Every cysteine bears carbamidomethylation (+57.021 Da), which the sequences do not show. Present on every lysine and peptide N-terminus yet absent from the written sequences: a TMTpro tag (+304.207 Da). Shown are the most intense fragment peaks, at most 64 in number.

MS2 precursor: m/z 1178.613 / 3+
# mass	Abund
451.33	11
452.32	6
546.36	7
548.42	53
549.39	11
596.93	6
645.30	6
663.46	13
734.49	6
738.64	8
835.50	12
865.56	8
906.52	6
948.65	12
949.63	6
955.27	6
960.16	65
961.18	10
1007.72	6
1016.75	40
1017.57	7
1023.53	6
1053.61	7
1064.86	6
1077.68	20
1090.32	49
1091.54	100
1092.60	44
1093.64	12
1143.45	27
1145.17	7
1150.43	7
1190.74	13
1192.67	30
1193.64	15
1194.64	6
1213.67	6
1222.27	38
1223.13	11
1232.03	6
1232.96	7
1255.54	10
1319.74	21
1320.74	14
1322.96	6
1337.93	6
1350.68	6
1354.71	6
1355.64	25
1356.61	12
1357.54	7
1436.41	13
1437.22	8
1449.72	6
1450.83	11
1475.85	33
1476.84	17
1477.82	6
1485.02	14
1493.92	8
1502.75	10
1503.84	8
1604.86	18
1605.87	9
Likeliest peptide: VFQGVLELEGVEGQELFYTPEMADPK
Reliability: confident, 99%
Elemental formula: C149[13C]14H251N31[15N]4O49S; Calculated mass: 3532.8297 Da; Bond coverage: 17 of 25; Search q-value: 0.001; Source protein: Agrin (AGRN, O00468); Residues: 1133-1158; Organism: Homo sapiens; Neutral mass: 3532.817 Da; Stretches of unproven order: V1-V5, G10-V11, G13-E15, P20-E21
Ions assigned:
- 451.33: y1
- 546.36: y7 2+
- 548.42: y2
- 549.39: y2 M+1
- 596.93: y8 2+
- 663.46: y3
- 734.49: y4
- 738.64: b11 2+
- 835.50: b5
- 865.56: y5
- 948.65: b6
- 949.63: b6 M+1
- 960.16: b15 2+
- 1007.72: b16-H2O 2+
- 1016.75: b16 2+
- 1077.68: b7
- 1090.32: b17 2+
- 1091.54: y7
- 1092.60: y7 M+1
- 1190.74: b8
- 1192.67: y8
- 1193.64: y8 M+1
- 1222.27: b19 2+
- 1319.74: b9
- 1320.74: b9 M+1
- 1355.64: y9
- 1356.61: y9 M+1
- 1436.41: b23 2+
- 1475.85: b11
- 1476.84: b11 M+1
- 1485.02: b24-H2O 2+
- 1493.92: b24 2+
- 1502.75: y10
- 1503.84: y10 M+1
- 1604.86: b12
- 1605.87: b12 M+1

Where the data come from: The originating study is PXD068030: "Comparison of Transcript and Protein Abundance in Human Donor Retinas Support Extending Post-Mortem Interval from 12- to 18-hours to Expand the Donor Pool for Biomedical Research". Source organism: Homo sapiens. Sample details: material: retina (macular punch inferior to fovea); mixed in multiplex: post-mortem interval 12 h and 18 h, 7 donors; fraction: high pH fraction 27% acetonitrile. Peptides were generated by digestion with trypsin. Note that the data were acquired on Orbitrap Eclipse with CID fragmentation. MS2 resolution: low (0.5 m/z tolerance).